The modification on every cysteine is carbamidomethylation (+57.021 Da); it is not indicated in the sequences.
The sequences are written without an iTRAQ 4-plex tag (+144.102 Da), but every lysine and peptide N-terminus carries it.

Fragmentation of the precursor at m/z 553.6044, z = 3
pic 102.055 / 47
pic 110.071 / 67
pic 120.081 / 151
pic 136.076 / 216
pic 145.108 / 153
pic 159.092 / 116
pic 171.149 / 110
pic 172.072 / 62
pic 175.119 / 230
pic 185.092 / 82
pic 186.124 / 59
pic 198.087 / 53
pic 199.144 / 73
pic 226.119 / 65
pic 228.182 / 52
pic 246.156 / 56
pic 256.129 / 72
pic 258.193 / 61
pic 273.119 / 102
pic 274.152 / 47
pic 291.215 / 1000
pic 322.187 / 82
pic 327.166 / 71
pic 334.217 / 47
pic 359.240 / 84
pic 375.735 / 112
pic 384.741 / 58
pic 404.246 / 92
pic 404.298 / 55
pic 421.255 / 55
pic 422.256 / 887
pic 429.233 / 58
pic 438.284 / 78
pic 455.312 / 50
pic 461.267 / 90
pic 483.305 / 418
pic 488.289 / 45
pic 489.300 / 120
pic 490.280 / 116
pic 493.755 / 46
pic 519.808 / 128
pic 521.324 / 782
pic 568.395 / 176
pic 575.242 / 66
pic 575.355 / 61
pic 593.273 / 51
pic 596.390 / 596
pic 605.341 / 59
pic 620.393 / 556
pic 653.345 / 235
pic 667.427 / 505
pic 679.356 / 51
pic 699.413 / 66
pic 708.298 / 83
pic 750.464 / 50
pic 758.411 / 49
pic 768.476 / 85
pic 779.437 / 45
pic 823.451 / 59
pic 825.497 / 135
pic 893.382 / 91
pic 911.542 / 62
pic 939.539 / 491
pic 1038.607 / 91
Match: EM[Oxidation]TADQGLYMLAR (fairly high)
PTMs: oxidation on M2 | Molecular formula: C67[13C]3H115N18[15N]O23S2 | Calculated mass: 1657.7926 Da | Error: -0.7 ppm | Share of listed intensity explained: 15% | Cleavages seen: 10 of 12 | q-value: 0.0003 | Order not fixed by the main ion series: M2-A4
Fragment assignments:
pic 102.055 / 47 = Imm-E
pic 110.071 / 67 = ?
pic 120.081 / 151 = ?
pic 136.076 / 216 = Imm-Y
pic 145.108 / 153 = tag ion
pic 159.092 / 116 = ?
pic 171.149 / 110 = ?
pic 172.072 / 62 = ?
pic 175.119 / 230 = y1
pic 185.092 / 82 = ?
pic 186.124 / 59 = ?
pic 198.087 / 53 = ?
pic 199.144 / 73 = ?
pic 226.119 / 65 = ?
pic 228.182 / 52 = ?
pic 246.156 / 56 = y2
pic 256.129 / 72 = ?
pic 258.193 / 61 = ?
pic 273.119 / 102 = ?
pic 274.152 / 47 = b1
pic 291.215 / 1000 = ?
pic 322.187 / 82 = ?
pic 327.166 / 71 = ?
pic 334.217 / 47 = ?
pic 359.240 / 84 = y3
pic 375.735 / 112 = ?
pic 384.741 / 58 = ?
pic 404.246 / 92 = ?
pic 404.298 / 55 = ?
pic 421.255 / 55 = ?
pic 422.256 / 887 = ?
pic 429.233 / 58 = ?
pic 438.284 / 78 = ?
pic 455.312 / 50 = ?
pic 461.267 / 90 = ?
pic 483.305 / 418 = ?
pic 488.289 / 45 = ?
pic 489.300 / 120 = ?
pic 490.280 / 116 = y4
pic 493.755 / 46 = ?
pic 519.808 / 128 = ?
pic 521.324 / 782 = ?
pic 568.395 / 176 = ?
pic 575.242 / 66 = ?
pic 575.355 / 61 = ?
pic 593.273 / 51 = b4
pic 596.390 / 596 = ?
pic 605.341 / 59 = ?
pic 620.393 / 556 = ?
pic 653.345 / 235 = y5
pic 667.427 / 505 = ?
pic 679.356 / 51 = ?
pic 699.413 / 66 = ?
pic 708.298 / 83 = b5
pic 750.464 / 50 = ?
pic 758.411 / 49 = ?
pic 768.476 / 85 = ?
pic 779.437 / 45 = ?
pic 823.451 / 59 = y7
pic 825.497 / 135 = ?
pic 893.382 / 91 = b7
pic 911.542 / 62 = ?
pic 939.539 / 491 = ?
pic 1038.607 / 91 = ?

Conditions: The sample is from Mus musculus. Sample conditions: material: sperm; itraq mix: Cmtm4 knockout and wild type. Proteolysis was carried out with trypsin. Spectra were acquired on Q Exactive.